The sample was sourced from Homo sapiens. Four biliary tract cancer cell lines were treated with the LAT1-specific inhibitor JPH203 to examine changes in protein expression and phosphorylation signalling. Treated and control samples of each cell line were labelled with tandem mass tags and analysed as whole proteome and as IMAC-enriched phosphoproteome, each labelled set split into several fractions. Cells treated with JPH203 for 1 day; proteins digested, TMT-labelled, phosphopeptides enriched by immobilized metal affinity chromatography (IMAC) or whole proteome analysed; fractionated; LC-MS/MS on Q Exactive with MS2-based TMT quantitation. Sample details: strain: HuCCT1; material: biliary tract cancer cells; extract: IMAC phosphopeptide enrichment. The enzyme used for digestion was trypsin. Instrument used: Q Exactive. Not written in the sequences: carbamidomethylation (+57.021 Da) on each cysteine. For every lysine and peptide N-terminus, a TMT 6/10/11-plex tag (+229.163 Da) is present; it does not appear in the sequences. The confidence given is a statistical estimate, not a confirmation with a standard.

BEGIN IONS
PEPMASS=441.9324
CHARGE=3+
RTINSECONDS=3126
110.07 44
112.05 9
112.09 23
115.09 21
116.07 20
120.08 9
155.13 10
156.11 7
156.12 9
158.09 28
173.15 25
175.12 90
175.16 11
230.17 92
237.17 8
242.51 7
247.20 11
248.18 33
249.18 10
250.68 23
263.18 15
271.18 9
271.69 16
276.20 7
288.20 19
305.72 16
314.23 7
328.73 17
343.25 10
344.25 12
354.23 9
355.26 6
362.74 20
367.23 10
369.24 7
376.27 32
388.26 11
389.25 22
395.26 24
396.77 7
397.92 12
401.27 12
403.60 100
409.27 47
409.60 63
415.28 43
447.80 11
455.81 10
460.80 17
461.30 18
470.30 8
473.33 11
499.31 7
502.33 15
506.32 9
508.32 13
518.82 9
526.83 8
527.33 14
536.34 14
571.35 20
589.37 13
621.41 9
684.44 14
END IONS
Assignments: 175.12 y(1), 288.20 y(2), 389.25 y(3), 502.33 y(4), 271.69 b(2)(2+), 158.09 y(1)-NH3, 271.18 y(2)-NH3, 571.35 y(5)-H3PO4, 684.44 y(6)-H3PO4, 263.18 b(2)-NH3(2+), 362.74 b(4)-H3PO4(2+), 409.27 p-H3PO4(3+), 112.09 imm(R-NH3), 230.17 cleaved tag
Hits:
1) RRLS[Phospho]LTLR (prob. 0.99)
Mods: phosphorylation on S4 | Chemical formula: C51[13C]4H104N18[15N]O16P | Theoretical neutral mass: 1322.7751 Da | Mass error: +0.2 ppm | Cleavages seen: 5 of 7 | Species: Homo sapiens | Neutral mass: 1322.775 Da